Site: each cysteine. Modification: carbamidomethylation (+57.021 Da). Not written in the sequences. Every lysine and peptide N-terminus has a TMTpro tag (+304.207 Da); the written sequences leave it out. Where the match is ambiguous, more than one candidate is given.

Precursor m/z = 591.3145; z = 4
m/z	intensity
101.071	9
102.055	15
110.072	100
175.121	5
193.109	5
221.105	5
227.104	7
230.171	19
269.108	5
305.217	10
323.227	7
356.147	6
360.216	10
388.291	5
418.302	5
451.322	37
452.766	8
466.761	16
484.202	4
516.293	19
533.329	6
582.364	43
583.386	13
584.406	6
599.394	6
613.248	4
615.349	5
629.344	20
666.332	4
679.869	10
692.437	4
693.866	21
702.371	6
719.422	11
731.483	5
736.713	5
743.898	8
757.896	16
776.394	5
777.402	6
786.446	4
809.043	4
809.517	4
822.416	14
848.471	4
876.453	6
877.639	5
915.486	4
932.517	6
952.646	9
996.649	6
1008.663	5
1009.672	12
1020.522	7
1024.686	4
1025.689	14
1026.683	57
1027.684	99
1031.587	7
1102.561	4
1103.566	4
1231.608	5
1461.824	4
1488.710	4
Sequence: IDRNEVPEEQEHMK - 99%
Molecular formula: C88[13C]14H166N24[15N]4O33S
Calculated mass: 2361.2244 Da
Error: +1.9 ppm
Explained intensity: 51%
Backbone bonds with an ion: 10 of 13
Neutral mass: 2361.229 Da
Fragment matches:
110.072	immonium H
582.364	y2
451.322	y1
693.866	b9²⁺
629.344	b8²⁺
516.293	b6²⁺
757.896	b10²⁺
466.761	b5²⁺
102.055	immonium E
822.416	b11²⁺
719.422	y3
305.217	intact tag
360.216	y3²⁺
101.071	immonium Q
227.104	int PE
1031.587	b6
932.517	b5
533.329	b2
356.147	int PEE
269.108	int HM
418.302	b1
915.486	b5-NH3
666.332	y8²⁺
848.471	y4
786.446	b4-NH3
613.248	int PEEQE

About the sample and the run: The sample was prepared from Mus musculus. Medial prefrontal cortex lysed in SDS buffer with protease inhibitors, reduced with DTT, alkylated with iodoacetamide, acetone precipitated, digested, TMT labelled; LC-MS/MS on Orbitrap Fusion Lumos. Experimental condition: material: medial prefrontal cortex. The proteins underwent trypsin digestion. Measured on Orbitrap Fusion Lumos.